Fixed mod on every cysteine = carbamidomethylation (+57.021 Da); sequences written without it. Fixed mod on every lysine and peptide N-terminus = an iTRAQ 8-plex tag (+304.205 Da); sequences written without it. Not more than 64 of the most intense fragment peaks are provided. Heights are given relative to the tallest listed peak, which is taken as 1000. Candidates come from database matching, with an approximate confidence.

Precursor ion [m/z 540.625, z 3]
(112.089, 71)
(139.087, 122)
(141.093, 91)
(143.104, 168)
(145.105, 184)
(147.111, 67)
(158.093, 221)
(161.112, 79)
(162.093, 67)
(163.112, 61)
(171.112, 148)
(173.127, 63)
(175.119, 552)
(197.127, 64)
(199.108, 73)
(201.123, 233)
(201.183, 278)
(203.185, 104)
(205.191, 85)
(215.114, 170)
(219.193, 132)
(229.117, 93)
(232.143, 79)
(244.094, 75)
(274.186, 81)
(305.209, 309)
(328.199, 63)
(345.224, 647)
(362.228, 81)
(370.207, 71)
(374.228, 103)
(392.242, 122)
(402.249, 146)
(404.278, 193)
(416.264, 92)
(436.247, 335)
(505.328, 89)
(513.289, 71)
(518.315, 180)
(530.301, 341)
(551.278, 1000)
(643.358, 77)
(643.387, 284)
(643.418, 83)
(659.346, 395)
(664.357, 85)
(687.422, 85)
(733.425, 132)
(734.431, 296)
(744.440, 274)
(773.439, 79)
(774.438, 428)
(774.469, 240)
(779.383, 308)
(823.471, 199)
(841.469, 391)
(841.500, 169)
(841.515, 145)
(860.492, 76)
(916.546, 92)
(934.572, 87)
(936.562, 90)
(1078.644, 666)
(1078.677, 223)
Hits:
* MDIDPTIQQVR - very high
Mods: only the fixed ones; Molecular formula: C62[13C]7H118N19[15N]O22S; Theoretical neutral mass: 1618.8655 Da; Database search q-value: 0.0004; Taxon: Felis catus; Neutral mass: 1618.853 Da; Residues the ladder does not order: none
Labelled peaks: 158.093 = y1-NH3, 175.119 = y1, 274.186 = y2, 305.209 = cleaved tag, 370.207 = int IQQ, 402.249 = y3, 436.247 = b1, 530.301 = y4, 551.278 = b2, 643.387 = y5, 664.357 = b3, 744.440 = y6, 779.383 = b4, 823.471 = y7-H2O, 841.500 = y7

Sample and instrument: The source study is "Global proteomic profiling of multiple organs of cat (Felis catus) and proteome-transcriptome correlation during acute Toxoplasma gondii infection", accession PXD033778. The sample derives from Felis catus. Sample details: time: 7 days post-infection. The protein sample was treated with trypsin for digestion. Which instrument? TripleTOF 5600.